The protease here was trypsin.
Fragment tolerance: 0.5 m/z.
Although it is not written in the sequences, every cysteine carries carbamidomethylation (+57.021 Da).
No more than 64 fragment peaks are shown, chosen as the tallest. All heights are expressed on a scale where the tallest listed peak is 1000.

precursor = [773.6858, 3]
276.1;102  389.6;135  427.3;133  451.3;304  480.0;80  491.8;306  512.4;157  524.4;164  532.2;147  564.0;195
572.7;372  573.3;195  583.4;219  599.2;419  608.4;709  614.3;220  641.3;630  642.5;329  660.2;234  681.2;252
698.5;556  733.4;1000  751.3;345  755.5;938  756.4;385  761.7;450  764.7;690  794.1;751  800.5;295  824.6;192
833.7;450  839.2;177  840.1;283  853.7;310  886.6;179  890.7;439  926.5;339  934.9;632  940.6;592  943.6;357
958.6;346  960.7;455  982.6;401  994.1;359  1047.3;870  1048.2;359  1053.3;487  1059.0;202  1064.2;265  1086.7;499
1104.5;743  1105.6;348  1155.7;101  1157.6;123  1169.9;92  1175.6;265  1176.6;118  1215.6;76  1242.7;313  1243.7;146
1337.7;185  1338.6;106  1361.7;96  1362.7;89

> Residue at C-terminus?
R, arginine.

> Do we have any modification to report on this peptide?
No, none to report.

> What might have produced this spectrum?
RETNTMPQWAGSCWYYLR
Posterior probability: 0.99

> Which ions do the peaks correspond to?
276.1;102[unassigned]  389.6;135[unassigned]  427.3;133[unassigned]  451.3;304[y3]  480.0;80[b8^2]  491.8;306[unassigned]  512.4;157[unassigned]  524.4;164[y7^2]  532.2;147[unassigned]  564.0;195[b9-18^2]
572.7;372[b9^2]  573.3;195[unassigned]  583.4;219[unassigned]  599.2;419[unassigned]  608.4;709[b10^2]  614.3;220[y4]  641.3;630[unassigned]  642.5;329[unassigned]  660.2;234[unassigned]  681.2;252[y10^2]
698.5;556[unassigned]  733.4;1000[b6]  751.3;345[unassigned]  755.5;938[unassigned]  756.4;385[unassigned]  761.7;450[unassigned]  764.7;690[unassigned]  794.1;751[y12^2]  800.5;295[y5]  824.6;192[unassigned]
833.7;450[unassigned]  839.2;177[unassigned]  840.1;283[unassigned]  853.7;310[b14^2]  886.6;179[unassigned]  890.7;439[unassigned]  926.5;339[unassigned]  934.9;632[b15^2]  940.6;592[unassigned]  943.6;357[unassigned]
958.6;346[b8]  960.7;455[y6]  982.6;401[unassigned]  994.1;359[unassigned]  1047.3;870[y7]  1048.2;359[y7 M+1]  1053.3;487[unassigned]  1059.0;202[unassigned]  1064.2;265[b17-18^2]  1086.7;499[unassigned]
1104.5;743[y8]  1105.6;348[y8 M+1]  1155.7;101[unassigned]  1157.6;123[unassigned]  1169.9;92[unassigned]  1175.6;265[y9]  1176.6;118[y9 M+1]  1215.6;76[b10]  1242.7;313[unassigned]  1243.7;146[unassigned]
1337.7;185[unassigned]  1338.6;106[unassigned]  1361.7;96[y10]  1362.7;89[y10 M+1]